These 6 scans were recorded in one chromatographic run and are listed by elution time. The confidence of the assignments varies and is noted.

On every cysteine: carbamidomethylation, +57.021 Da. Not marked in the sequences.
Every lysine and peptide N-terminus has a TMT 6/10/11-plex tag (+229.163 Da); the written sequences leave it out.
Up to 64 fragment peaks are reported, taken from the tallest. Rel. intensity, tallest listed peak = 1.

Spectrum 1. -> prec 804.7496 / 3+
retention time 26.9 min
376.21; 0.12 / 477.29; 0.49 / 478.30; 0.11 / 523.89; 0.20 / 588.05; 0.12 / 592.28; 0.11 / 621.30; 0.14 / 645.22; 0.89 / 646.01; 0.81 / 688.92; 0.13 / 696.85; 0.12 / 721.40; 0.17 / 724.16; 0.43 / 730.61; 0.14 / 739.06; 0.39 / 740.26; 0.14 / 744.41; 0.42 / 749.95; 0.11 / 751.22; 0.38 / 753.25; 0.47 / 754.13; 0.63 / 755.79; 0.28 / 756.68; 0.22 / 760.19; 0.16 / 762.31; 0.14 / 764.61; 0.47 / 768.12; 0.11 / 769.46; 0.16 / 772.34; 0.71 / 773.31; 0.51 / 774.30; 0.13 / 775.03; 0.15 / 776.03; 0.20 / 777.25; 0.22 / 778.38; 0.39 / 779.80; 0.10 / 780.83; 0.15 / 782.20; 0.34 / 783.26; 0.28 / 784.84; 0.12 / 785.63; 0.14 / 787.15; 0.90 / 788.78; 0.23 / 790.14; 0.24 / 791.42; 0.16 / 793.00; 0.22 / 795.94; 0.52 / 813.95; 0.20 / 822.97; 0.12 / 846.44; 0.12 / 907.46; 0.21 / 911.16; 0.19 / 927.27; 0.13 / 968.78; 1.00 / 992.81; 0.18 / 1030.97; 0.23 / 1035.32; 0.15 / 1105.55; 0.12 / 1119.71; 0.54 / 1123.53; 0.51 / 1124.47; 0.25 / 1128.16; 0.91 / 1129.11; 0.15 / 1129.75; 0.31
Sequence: NSEKEQDSEVSEDTK, probability 0.99
Molecular formula: C91[13C]12H169N22[15N]3O40; Mass error: -0.1 ppm; Taxon: Sus scrofa; Measured neutral mass: 2411.227 Da
Ions assigned:
376.21; 0.12 "y1" / 477.29; 0.49 "y2" / 478.30; 0.11 "y2 isotope" / 523.89; 0.20 "b5++" / 588.05; 0.12 "b6++" / 592.28; 0.11 "y3" / 621.30; 0.14 "n/a" / 645.22; 0.89 "b7++" / 646.01; 0.81 "n/a" / 688.92; 0.13 "b8++" / 696.85; 0.12 "n/a" / 721.40; 0.17 "y4" / 724.16; 0.43 "n/a" / 730.61; 0.14 "n/a" / 739.06; 0.39 "n/a" / 740.26; 0.14 "n/a" / 744.41; 0.42 "n/a" / 749.95; 0.11 "n/a" / 751.22; 0.38 "n/a" / 753.25; 0.47 "b9++" / 754.13; 0.63 "n/a" / 755.79; 0.28 "n/a" / 756.68; 0.22 "n/a" / 760.19; 0.16 "n/a" / 762.31; 0.14 "n/a" / 764.61; 0.47 "n/a" / 768.12; 0.11 "n/a" / 769.46; 0.16 "n/a" / 772.34; 0.71 "n/a" / 773.31; 0.51 "n/a" / 774.30; 0.13 "n/a" / 775.03; 0.15 "n/a" / 776.03; 0.20 "n/a" / 777.25; 0.22 "n/a" / 778.38; 0.39 "n/a" / 779.80; 0.10 "n/a" / 780.83; 0.15 "n/a" / 782.20; 0.34 "n/a" / 783.26; 0.28 "n/a" / 784.84; 0.12 "n/a" / 785.63; 0.14 "n/a" / 787.15; 0.90 "n/a" / 788.78; 0.23 "n/a" / 790.14; 0.24 "n/a" / 791.42; 0.16 "y5-NH3" / 793.00; 0.22 "n/a" / 795.94; 0.52 "n/a" / 813.95; 0.20 "n/a" / 822.97; 0.12 "n/a" / 846.44; 0.12 "b11++" / 907.46; 0.21 "y6" / 911.16; 0.19 "b12++" / 927.27; 0.13 "y12++" / 968.78; 1.00 "b13++" / 992.81; 0.18 "n/a" / 1030.97; 0.23 "n/a" / 1035.32; 0.15 "y14++" / 1105.55; 0.12 "n/a" / 1119.71; 0.54 "n/a" / 1123.53; 0.51 "y8" / 1124.47; 0.25 "y8 isotope" / 1128.16; 0.91 "n/a" / 1129.11; 0.15 "n/a" / 1129.75; 0.31 "n/a"

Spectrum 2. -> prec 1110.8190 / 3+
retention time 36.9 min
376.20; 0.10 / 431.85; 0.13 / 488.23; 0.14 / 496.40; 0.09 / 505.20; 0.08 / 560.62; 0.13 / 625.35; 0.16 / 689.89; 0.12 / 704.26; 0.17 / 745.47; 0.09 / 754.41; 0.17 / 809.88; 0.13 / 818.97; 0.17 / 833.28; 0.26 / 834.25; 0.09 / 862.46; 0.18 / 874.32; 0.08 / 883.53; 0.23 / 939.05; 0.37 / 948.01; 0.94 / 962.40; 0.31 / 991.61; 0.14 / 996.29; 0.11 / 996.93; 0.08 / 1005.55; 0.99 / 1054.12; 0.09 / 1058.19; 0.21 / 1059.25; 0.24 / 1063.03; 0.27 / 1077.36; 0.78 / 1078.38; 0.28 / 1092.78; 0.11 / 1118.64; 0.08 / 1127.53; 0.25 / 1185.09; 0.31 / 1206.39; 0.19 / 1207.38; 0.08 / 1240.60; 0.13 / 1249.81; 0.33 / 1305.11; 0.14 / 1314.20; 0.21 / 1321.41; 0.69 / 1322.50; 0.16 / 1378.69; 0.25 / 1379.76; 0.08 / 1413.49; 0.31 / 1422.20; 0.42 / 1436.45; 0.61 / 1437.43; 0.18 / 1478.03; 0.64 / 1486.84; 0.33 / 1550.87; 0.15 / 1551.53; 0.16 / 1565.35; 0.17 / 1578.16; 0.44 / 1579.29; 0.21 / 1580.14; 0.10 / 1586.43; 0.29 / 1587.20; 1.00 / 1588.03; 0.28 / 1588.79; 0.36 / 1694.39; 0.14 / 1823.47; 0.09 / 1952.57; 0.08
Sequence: EESEEEDEDDEEEEEEEEKEK, probability 0.99
Molecular formula: C126[13C]12H211N26[15N]3O65; Mass error: -1.8 ppm; Taxon: Sus scrofa; Measured neutral mass: 3329.435 Da
Ions assigned:
376.20; 0.10 "y1" / 431.85; 0.13 "y3++" / 488.23; 0.14 "b2" / 496.40; 0.09 "y4++" / 505.20; 0.08 "y2" / 560.62; 0.13 "n/a" / 625.35; 0.16 "y6++" / 689.89; 0.12 "y7++" / 704.26; 0.17 "b4" / 745.47; 0.09 "n/a" / 754.41; 0.17 "y8++" / 809.88; 0.13 "n/a" / 818.97; 0.17 "y9++" / 833.28; 0.26 "b5" / 834.25; 0.09 "b5 isotope" / 862.46; 0.18 "y3" / 874.32; 0.08 "y10-H2O++" / 883.53; 0.23 "y10++" / 939.05; 0.37 "y11-H2O++" / 948.01; 0.94 "y11++" / 962.40; 0.31 "b6" / 991.61; 0.14 "y4" / 996.29; 0.11 "n/a" / 996.93; 0.08 "y12-NH3++ or y12-H2O++" / 1005.55; 0.99 "y12++" / 1054.12; 0.09 "y13-H2O++" / 1058.19; 0.21 "n/a" / 1059.25; 0.24 "n/a" / 1063.03; 0.27 "y13++" / 1077.36; 0.78 "b7" / 1078.38; 0.28 "b7 isotope" / 1092.78; 0.11 "n/a" / 1118.64; 0.08 "y14-H2O++" / 1127.53; 0.25 "y14++" / 1185.09; 0.31 "y15++" / 1206.39; 0.19 "b8" / 1207.38; 0.08 "b8 isotope" / 1240.60; 0.13 "y16-H2O++" / 1249.81; 0.33 "y16++ or y6" / 1305.11; 0.14 "y17-H2O++" / 1314.20; 0.21 "y17++" / 1321.41; 0.69 "b9" / 1322.50; 0.16 "b9 isotope" / 1378.69; 0.25 "y7" / 1379.76; 0.08 "y7 isotope" / 1413.49; 0.31 "b19++" / 1422.20; 0.42 "y19++" / 1436.45; 0.61 "b10" / 1437.43; 0.18 "b10 isotope" / 1478.03; 0.64 "b20++" / 1486.84; 0.33 "y20++" / 1550.87; 0.15 "n/a" / 1551.53; 0.16 "n/a" / 1565.35; 0.17 "n/a" / 1578.16; 0.44 "n/a" / 1579.29; 0.21 "n/a" / 1580.14; 0.10 "n/a" / 1586.43; 0.29 "n/a" / 1587.20; 1.00 "n/a" / 1588.03; 0.28 "n/a" / 1588.79; 0.36 "n/a" / 1694.39; 0.14 "n/a" / 1823.47; 0.09 "b13" / 1952.57; 0.08 "b14"

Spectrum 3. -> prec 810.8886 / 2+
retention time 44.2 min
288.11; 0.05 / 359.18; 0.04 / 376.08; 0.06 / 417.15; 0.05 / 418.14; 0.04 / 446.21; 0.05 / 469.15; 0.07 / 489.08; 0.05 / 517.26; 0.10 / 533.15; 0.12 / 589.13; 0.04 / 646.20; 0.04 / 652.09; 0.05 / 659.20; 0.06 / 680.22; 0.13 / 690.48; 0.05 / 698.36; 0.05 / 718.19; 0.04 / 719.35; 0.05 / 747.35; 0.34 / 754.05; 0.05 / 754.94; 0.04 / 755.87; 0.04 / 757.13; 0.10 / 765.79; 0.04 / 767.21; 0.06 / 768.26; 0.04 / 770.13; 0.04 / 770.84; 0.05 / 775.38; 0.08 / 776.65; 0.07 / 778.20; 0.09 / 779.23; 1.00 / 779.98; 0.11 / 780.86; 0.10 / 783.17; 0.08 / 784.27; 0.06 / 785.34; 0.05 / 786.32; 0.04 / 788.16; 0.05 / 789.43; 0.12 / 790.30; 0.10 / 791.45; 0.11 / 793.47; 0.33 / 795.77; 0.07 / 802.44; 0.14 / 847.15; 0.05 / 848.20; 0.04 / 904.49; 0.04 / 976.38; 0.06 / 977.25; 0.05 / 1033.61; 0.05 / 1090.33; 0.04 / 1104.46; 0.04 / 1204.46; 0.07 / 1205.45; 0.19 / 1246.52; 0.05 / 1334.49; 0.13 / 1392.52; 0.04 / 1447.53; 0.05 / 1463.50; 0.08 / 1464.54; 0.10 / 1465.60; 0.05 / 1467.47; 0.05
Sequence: CQAEEEIDEIR, probability 0.90
Molecular formula: C63[13C]4H110N17[15N]O26S; Mass error: -2.3 ppm; Measured neutral mass: 1619.763 Da
Ions assigned:
288.11; 0.05 "y2" / 359.18; 0.04 "n/a" / 376.08; 0.06 "n/a" / 417.15; 0.05 "y3" / 418.14; 0.04 "n/a" / 446.21; 0.05 "n/a" / 469.15; 0.07 "n/a" / 489.08; 0.05 "n/a" / 517.26; 0.10 "n/a" / 533.15; 0.12 "n/a" / 589.13; 0.04 "b3" / 646.20; 0.04 "n/a" / 652.09; 0.05 "n/a" / 659.20; 0.06 "n/a" / 680.22; 0.13 "n/a" / 690.48; 0.05 "a4" / 698.36; 0.05 "n/a" / 718.19; 0.04 "b4" / 719.35; 0.05 "n/a" / 747.35; 0.34 "n/a" / 754.05; 0.05 "n/a" / 754.94; 0.04 "n/a" / 755.87; 0.04 "n/a" / 757.13; 0.10 "n/a" / 765.79; 0.04 "n/a" / 767.21; 0.06 "n/a" / 768.26; 0.04 "n/a" / 770.13; 0.04 "n/a" / 770.84; 0.05 "n/a" / 775.38; 0.08 "n/a" / 776.65; 0.07 "n/a" / 778.20; 0.09 "n/a" / 779.23; 1.00 "n/a" / 779.98; 0.11 "n/a" / 780.86; 0.10 "n/a" / 783.17; 0.08 "n/a" / 784.27; 0.06 "n/a" / 785.34; 0.05 "n/a" / 786.32; 0.04 "n/a" / 788.16; 0.05 "n/a" / 789.43; 0.12 "n/a" / 790.30; 0.10 "n/a" / 791.45; 0.11 "n/a" / 793.47; 0.33 "n/a" / 795.77; 0.07 "n/a" / 802.44; 0.14 "n/a" / 847.15; 0.05 "n/a" / 848.20; 0.04 "n/a" / 904.49; 0.04 "n/a" / 976.38; 0.06 "b6" / 977.25; 0.05 "b6 isotope" / 1033.61; 0.05 "n/a" / 1090.33; 0.04 "n/a" / 1104.46; 0.04 "n/a" / 1204.46; 0.07 "b8" / 1205.45; 0.19 "n/a" / 1246.52; 0.05 "n/a" / 1334.49; 0.13 "n/a" / 1392.52; 0.04 "n/a" / 1447.53; 0.05 "n/a" / 1463.50; 0.08 "n/a" / 1464.54; 0.10 "n/a" / 1465.60; 0.05 "n/a" / 1467.47; 0.05 "n/a"

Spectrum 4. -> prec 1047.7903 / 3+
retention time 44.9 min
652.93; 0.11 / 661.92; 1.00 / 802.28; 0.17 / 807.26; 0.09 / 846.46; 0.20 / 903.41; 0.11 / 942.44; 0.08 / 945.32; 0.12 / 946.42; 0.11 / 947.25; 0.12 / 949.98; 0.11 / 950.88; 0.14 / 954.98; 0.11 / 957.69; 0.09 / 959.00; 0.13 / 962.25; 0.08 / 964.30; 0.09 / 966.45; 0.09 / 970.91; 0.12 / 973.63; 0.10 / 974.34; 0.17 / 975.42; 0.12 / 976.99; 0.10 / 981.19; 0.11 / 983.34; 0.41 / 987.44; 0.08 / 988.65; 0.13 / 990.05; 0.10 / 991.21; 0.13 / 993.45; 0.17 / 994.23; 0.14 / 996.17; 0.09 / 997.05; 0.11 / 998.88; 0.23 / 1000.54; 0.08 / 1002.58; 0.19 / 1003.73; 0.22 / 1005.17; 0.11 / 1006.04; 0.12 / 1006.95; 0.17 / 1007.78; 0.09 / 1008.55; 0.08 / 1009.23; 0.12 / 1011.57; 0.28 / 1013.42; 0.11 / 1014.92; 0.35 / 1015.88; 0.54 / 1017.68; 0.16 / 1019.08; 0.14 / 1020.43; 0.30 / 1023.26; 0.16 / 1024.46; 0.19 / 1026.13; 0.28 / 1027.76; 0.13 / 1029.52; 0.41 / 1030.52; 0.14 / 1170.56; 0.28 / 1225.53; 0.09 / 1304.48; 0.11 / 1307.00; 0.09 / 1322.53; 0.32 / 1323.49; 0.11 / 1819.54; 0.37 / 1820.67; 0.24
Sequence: WENEEEEEEEEQPPPQTPASGEEGR, probability 0.60
Measured neutral mass: 3140.349 Da
Ions assigned:
652.93; 0.11 "y13-H2O++ or b8++" / 661.92; 1.00 "y13++" / 802.28; 0.17 "y8" / 807.26; 0.09 "n/a" / 846.46; 0.20 "n/a" / 903.41; 0.11 "y9" / 942.44; 0.08 "n/a" / 945.32; 0.12 "n/a" / 946.42; 0.11 "n/a" / 947.25; 0.12 "n/a" / 949.98; 0.11 "b13-H2O++" / 950.88; 0.14 "n/a" / 954.98; 0.11 "n/a" / 957.69; 0.09 "n/a" / 959.00; 0.13 "b13++" / 962.25; 0.08 "n/a" / 964.30; 0.09 "n/a" / 966.45; 0.09 "n/a" / 970.91; 0.12 "n/a" / 973.63; 0.10 "n/a" / 974.34; 0.17 "n/a" / 975.42; 0.12 "n/a" / 976.99; 0.10 "n/a" / 981.19; 0.11 "n/a" / 983.34; 0.41 "n/a" / 987.44; 0.08 "n/a" / 988.65; 0.13 "n/a" / 990.05; 0.10 "n/a" / 991.21; 0.13 "n/a" / 993.45; 0.17 "n/a" / 994.23; 0.14 "n/a" / 996.17; 0.09 "n/a" / 997.05; 0.11 "n/a" / 998.88; 0.23 "n/a" / 1000.54; 0.08 "n/a" / 1002.58; 0.19 "n/a" / 1003.73; 0.22 "n/a" / 1005.17; 0.11 "n/a" / 1006.04; 0.12 "n/a" / 1006.95; 0.17 "n/a" / 1007.78; 0.09 "n/a" / 1008.55; 0.08 "n/a" / 1009.23; 0.12 "n/a" / 1011.57; 0.28 "n/a" / 1013.42; 0.11 "y10-H2O" / 1014.92; 0.35 "n/a" / 1015.88; 0.54 "n/a" / 1017.68; 0.16 "n/a" / 1019.08; 0.14 "n/a" / 1020.43; 0.30 "n/a" / 1023.26; 0.16 "n/a" / 1024.46; 0.19 "n/a" / 1026.13; 0.28 "n/a" / 1027.76; 0.13 "n/a" / 1029.52; 0.41 "n/a" / 1030.52; 0.14 "n/a" / 1170.56; 0.28 "b17++" / 1225.53; 0.09 "y12" / 1304.48; 0.11 "b8" / 1307.00; 0.09 "n/a" / 1322.53; 0.32 "y13" / 1323.49; 0.11 "y13 isotope" / 1819.54; 0.37 "b12" / 1820.67; 0.24 "b12 isotope"

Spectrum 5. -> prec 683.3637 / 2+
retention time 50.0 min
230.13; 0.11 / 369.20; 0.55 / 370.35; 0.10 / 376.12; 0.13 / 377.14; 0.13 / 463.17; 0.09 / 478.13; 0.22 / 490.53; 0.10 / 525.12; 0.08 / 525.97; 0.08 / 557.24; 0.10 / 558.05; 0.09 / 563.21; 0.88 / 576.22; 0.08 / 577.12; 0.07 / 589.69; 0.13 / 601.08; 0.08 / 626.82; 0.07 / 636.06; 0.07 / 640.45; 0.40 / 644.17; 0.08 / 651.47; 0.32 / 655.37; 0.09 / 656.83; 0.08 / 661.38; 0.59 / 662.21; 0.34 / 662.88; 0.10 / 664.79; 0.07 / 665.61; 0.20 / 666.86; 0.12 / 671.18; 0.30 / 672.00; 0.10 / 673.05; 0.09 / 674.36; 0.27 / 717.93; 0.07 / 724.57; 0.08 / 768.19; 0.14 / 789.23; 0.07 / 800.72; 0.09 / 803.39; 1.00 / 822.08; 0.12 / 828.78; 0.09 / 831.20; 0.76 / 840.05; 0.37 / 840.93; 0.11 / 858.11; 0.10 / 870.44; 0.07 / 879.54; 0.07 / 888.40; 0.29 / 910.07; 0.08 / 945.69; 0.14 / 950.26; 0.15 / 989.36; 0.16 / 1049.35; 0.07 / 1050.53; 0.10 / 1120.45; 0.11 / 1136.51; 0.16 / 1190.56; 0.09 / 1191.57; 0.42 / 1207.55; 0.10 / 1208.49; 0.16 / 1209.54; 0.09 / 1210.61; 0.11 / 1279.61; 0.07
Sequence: FTPLDSSVDR, probability 0.90
Molecular formula: C57[13C]4H97N14[15N]O20; Mass error: -0.8 ppm; Taxon: Sus scrofa; Measured neutral mass: 1364.713 Da
Ions assigned:
230.13; 0.11 "n/a" / 369.20; 0.55 "n/a" / 370.35; 0.10 "n/a" / 376.12; 0.13 "n/a" / 377.14; 0.13 "b1" / 463.17; 0.09 "n/a" / 478.13; 0.22 "b2" / 490.53; 0.10 "n/a" / 525.12; 0.08 "n/a" / 525.97; 0.08 "n/a" / 557.24; 0.10 "b3-H2O" / 558.05; 0.09 "n/a" / 563.21; 0.88 "y5" / 576.22; 0.08 "n/a" / 577.12; 0.07 "n/a" / 589.69; 0.13 "n/a" / 601.08; 0.08 "n/a" / 626.82; 0.07 "n/a" / 636.06; 0.07 "n/a" / 640.45; 0.40 "n/a" / 644.17; 0.08 "n/a" / 651.47; 0.32 "n/a" / 655.37; 0.09 "n/a" / 656.83; 0.08 "n/a" / 661.38; 0.59 "n/a" / 662.21; 0.34 "n/a" / 662.88; 0.10 "n/a" / 664.79; 0.07 "n/a" / 665.61; 0.20 "n/a" / 666.86; 0.12 "n/a" / 671.18; 0.30 "n/a" / 672.00; 0.10 "n/a" / 673.05; 0.09 "n/a" / 674.36; 0.27 "precursor-H2O++" / 717.93; 0.07 "n/a" / 724.57; 0.08 "n/a" / 768.19; 0.14 "n/a" / 789.23; 0.07 "n/a" / 800.72; 0.09 "n/a" / 803.39; 1.00 "b5" / 822.08; 0.12 "n/a" / 828.78; 0.09 "n/a" / 831.20; 0.76 "n/a" / 840.05; 0.37 "n/a" / 840.93; 0.11 "n/a" / 858.11; 0.10 "n/a" / 870.44; 0.07 "y8-H2O" / 879.54; 0.07 "n/a" / 888.40; 0.29 "y8" / 910.07; 0.08 "n/a" / 945.69; 0.14 "n/a" / 950.26; 0.15 "n/a" / 989.36; 0.16 "y9" / 1049.35; 0.07 "n/a" / 1050.53; 0.10 "n/a" / 1120.45; 0.11 "n/a" / 1136.51; 0.16 "n/a" / 1190.56; 0.09 "n/a" / 1191.57; 0.42 "b9" / 1207.55; 0.10 "n/a" / 1208.49; 0.16 "n/a" / 1209.54; 0.09 "n/a" / 1210.61; 0.11 "n/a" / 1279.61; 0.07 "n/a"

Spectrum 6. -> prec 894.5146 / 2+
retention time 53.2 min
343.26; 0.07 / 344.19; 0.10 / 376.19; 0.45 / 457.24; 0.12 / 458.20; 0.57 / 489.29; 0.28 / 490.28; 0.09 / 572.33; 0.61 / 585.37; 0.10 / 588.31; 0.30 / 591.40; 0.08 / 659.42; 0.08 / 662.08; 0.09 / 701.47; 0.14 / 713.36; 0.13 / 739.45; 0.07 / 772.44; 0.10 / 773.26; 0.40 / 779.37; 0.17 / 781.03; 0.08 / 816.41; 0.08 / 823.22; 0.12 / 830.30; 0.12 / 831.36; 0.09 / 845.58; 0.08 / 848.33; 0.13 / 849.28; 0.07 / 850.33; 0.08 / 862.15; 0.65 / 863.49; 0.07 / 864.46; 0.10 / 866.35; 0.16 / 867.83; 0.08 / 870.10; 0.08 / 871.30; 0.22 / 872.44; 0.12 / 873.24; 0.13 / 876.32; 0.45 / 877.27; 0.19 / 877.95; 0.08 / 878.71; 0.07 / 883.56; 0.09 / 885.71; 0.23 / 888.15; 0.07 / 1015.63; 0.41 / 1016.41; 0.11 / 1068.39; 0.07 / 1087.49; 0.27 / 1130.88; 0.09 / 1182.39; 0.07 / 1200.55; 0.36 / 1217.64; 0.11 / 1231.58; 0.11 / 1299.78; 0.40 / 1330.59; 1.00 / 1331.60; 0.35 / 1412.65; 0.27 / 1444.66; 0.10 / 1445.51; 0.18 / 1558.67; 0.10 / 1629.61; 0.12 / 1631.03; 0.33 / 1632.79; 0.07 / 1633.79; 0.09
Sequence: NLNSDDQAIVLK, probability 0.99
Molecular formula: C72[13C]8H136N18[15N]2O25; Mass error: -2.7 ppm; Measured neutral mass: 1787.015 Da
Ions assigned:
343.26; 0.07 "n/a" / 344.19; 0.10 "b1" / 376.19; 0.45 "y1" / 457.24; 0.12 "b2" / 458.20; 0.57 "n/a" / 489.29; 0.28 "y2" / 490.28; 0.09 "y2 isotope" / 572.33; 0.61 "n/a" / 585.37; 0.10 "n/a" / 588.31; 0.30 "y3" / 591.40; 0.08 "n/a" / 659.42; 0.08 "n/a" / 662.08; 0.09 "n/a" / 701.47; 0.14 "y4" / 713.36; 0.13 "n/a" / 739.45; 0.07 "n/a" / 772.44; 0.10 "y5" / 773.26; 0.40 "b5" / 779.37; 0.17 "n/a" / 781.03; 0.08 "n/a" / 816.41; 0.08 "n/a" / 823.22; 0.12 "n/a" / 830.30; 0.12 "n/a" / 831.36; 0.09 "n/a" / 845.58; 0.08 "n/a" / 848.33; 0.13 "n/a" / 849.28; 0.07 "n/a" / 850.33; 0.08 "n/a" / 862.15; 0.65 "n/a" / 863.49; 0.07 "n/a" / 864.46; 0.10 "n/a" / 866.35; 0.16 "n/a" / 867.83; 0.08 "n/a" / 870.10; 0.08 "n/a" / 871.30; 0.22 "b6-NH3" / 872.44; 0.12 "b6-NH3 isotope" / 873.24; 0.13 "n/a" / 876.32; 0.45 "n/a" / 877.27; 0.19 "n/a" / 877.95; 0.08 "n/a" / 878.71; 0.07 "n/a" / 883.56; 0.09 "y6-NH3" / 885.71; 0.23 "precursor-H2O++" / 888.15; 0.07 "n/a" / 1015.63; 0.41 "y7" / 1016.41; 0.11 "n/a" / 1068.39; 0.07 "n/a" / 1087.49; 0.27 "b8" / 1130.88; 0.09 "n/a" / 1182.39; 0.07 "b9-H2O" / 1200.55; 0.36 "b9" / 1217.64; 0.11 "y9" / 1231.58; 0.11 "n/a" / 1299.78; 0.40 "b10" / 1330.59; 1.00 "n/a" / 1331.60; 0.35 "n/a" / 1412.65; 0.27 "b11" / 1444.66; 0.10 "y11" / 1445.51; 0.18 "n/a" / 1558.67; 0.10 "n/a" / 1629.61; 0.12 "n/a" / 1631.03; 0.33 "n/a" / 1632.79; 0.07 "n/a" / 1633.79; 0.09 "n/a"

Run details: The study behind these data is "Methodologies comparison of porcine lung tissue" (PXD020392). The sample originates from Sus scrofa domesticus. Lung proteins extracted by boiling in SDS/NP-40 lysis buffer, BCA and in-gel quantitation, TMT 11-plex labelling, peptide fractionation, Orbitrap LC-MS with MS2, SPS-MS3 or RTS-MS3 acquisition. Experimental condition: material: lung tissue; tmt mix: control and hydrogen sulfide inhalation lung samples; fraction: fraction 4. The digestion used trypsin. Instrument: Orbitrap Fusion Lumos; fragmentation: CID. The fragment scans are low resolution (about ±0.5 m/z).